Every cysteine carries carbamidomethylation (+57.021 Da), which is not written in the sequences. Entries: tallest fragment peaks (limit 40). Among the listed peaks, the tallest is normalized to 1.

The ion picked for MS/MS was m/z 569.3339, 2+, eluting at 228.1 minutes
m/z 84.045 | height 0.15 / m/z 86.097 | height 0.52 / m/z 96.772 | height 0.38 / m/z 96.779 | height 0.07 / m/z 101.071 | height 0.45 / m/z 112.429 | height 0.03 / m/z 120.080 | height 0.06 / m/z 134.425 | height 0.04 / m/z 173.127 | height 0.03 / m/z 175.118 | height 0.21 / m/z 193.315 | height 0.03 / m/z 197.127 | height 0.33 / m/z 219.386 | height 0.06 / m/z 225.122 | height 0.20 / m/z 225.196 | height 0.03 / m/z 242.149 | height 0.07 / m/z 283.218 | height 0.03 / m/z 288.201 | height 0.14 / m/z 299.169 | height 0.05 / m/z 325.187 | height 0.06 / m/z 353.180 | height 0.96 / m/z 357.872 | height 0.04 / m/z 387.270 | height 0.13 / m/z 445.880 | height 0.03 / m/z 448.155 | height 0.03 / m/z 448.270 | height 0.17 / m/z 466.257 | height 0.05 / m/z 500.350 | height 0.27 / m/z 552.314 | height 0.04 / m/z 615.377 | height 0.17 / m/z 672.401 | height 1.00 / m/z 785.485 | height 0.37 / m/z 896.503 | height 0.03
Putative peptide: (pyro)-QIQIGDLVLR
Chance of being right: 99%
Mods: cyclisation to pyroglutamate on the N-terminus | Molecular formula: C51H88N14O15 | Monoisotopic mass: 1136.6554 Da | Error: -1.9 ppm
Peaks accounted for:
m/z 84.045 | height 0.15 | assignment a1 / m/z 86.097 | height 0.52 | assignment L/I immonium / m/z 96.772 | height 0.38 | assignment unassigned / m/z 96.779 | height 0.07 | assignment unassigned / m/z 101.071 | height 0.45 | assignment Q immonium / m/z 112.429 | height 0.03 | assignment unassigned / m/z 120.080 | height 0.06 | assignment unassigned / m/z 134.425 | height 0.04 | assignment unassigned / m/z 173.127 | height 0.03 | assignment unassigned / m/z 175.118 | height 0.21 | assignment y1 / m/z 193.315 | height 0.03 | assignment unassigned / m/z 197.127 | height 0.33 | assignment a2 / m/z 219.386 | height 0.06 | assignment unassigned / m/z 225.122 | height 0.20 | assignment b2 / m/z 225.196 | height 0.03 | assignment unassigned / m/z 242.149 | height 0.07 | assignment internal IQ / m/z 283.218 | height 0.03 | assignment unassigned / m/z 288.201 | height 0.14 | assignment y2 / m/z 299.169 | height 0.05 | assignment internal QIG / m/z 325.187 | height 0.06 | assignment a3 / m/z 353.180 | height 0.96 | assignment b3 / m/z 357.872 | height 0.04 | assignment unassigned / m/z 387.270 | height 0.13 | assignment y3 / m/z 445.880 | height 0.03 | assignment unassigned / m/z 448.155 | height 0.03 | assignment unassigned / m/z 448.270 | height 0.17 | assignment y8-H2O++ / m/z 466.257 | height 0.05 | assignment unassigned / m/z 500.350 | height 0.27 | assignment y4 / m/z 552.314 | height 0.04 | assignment unassigned / m/z 615.377 | height 0.17 | assignment y5 / m/z 672.401 | height 1.00 | assignment y6 / m/z 785.485 | height 0.37 | assignment y7 / m/z 896.503 | height 0.03 | assignment unassigned

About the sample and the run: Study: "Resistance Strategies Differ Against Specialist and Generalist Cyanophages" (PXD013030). The digestion used trypsin. Run on Q Exactive, fragmented with HCD.